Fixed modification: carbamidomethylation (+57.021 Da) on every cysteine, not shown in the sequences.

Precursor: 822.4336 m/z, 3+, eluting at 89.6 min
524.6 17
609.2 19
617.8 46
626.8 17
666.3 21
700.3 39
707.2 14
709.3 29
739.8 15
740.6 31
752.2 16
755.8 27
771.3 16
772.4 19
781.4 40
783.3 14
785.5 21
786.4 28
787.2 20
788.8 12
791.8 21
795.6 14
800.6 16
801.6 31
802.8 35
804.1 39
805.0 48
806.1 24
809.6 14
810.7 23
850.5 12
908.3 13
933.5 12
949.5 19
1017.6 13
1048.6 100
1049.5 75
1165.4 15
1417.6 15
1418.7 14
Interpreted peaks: 666.3 (y6) | 781.4 (y7) | 1417.6 (y14) | 850.5 (b9) | 949.5 (b10) | 1048.6 (b11) | 707.2 (b15++) | 786.4 (b17++) | 933.5 (y9-H2O) | 1049.5 (b11 13C) | 1418.7 (y14 13C)
Suggested sequence: VGLVAPVDVVVPPGNTGLDPSQTSF (confidence 60%)

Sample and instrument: Proteins were proteolysed with trypsin. The data were collected using CID fragmentation. Low-resolution MS/MS; allow 0.5 m/z on fragment masses.